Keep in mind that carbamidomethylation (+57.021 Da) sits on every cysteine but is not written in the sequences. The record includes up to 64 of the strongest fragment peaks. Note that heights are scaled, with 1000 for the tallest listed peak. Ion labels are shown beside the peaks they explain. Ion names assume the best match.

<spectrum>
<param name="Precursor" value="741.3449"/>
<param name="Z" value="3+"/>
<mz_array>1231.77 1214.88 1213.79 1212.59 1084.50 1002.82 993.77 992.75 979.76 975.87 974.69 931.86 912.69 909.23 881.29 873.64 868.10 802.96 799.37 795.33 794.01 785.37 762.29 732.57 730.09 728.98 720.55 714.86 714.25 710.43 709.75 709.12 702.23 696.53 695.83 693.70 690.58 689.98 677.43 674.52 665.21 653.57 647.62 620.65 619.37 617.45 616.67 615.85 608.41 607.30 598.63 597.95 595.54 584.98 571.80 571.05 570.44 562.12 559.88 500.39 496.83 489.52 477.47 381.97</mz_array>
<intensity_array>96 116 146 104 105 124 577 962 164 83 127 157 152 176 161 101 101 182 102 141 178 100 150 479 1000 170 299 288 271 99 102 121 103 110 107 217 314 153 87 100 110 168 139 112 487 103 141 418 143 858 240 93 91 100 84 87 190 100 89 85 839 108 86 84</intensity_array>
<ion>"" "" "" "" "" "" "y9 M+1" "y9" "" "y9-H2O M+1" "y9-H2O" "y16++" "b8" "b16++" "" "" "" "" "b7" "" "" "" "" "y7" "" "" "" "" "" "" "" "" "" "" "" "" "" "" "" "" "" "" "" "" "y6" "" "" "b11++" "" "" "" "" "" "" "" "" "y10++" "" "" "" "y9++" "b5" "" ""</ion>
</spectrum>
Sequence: DSGTKYM[Oxidation]INGM[Oxidation]PYLGRGTQT
Confidence: 99%
Modifications: oxidation on M7 and oxidation on M11
Molecular formula: C93H148N26O33S2
Theoretical neutral mass: 2221.0144 Da
Backbone bonds with an ion: 9 of 19
Order not fixed by the main ion series: D1-T4, Y6-M7, N9-G10, P12-Y13, G15-R16, G17-T20

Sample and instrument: Sample from Homo sapiens. The sample: material: purified piggyBac transposase (excised gel band); extract: in-gel AspN digest. The instrument was LTQ Orbitrap Velos. Fragment masses are of low resolution, good to about 0.5 m/z.